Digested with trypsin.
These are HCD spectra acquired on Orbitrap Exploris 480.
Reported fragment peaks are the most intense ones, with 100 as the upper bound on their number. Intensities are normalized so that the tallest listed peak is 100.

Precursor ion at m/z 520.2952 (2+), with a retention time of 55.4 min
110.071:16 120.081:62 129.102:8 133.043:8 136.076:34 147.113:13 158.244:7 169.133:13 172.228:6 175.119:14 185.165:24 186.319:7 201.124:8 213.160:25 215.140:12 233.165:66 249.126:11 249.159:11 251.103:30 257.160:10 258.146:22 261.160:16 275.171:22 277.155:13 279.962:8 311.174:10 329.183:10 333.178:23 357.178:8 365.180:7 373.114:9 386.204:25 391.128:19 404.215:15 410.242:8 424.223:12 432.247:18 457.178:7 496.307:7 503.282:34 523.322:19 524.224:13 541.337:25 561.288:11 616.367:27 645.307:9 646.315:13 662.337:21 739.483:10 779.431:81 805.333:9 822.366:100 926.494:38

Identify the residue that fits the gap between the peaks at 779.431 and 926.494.
Gap 147.063: phenylalanine (F), residue mass 147.068.

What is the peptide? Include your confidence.
- IFYLVEQK	confident, 99%

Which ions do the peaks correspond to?
120.081 is Imm-F; 129.102 is y_1-18; 136.076 is Imm-Y; 147.113 is y_1; 185.165 is internal LV-28; 213.160 is internal LV; 233.165 is a_2; 249.159 is internal YL-28; 257.160 is y_2-18; 258.146 is y_2-17; 261.160 is b_2; 275.171 is y_2; 277.155 is internal YL; 357.178 is internal VEQ; 386.204 is y_3-18; 404.215 is y_3; 424.223 is b_3; 503.282 is y_4; 616.367 is y_5; 779.431 is y_6; 926.494 is y_7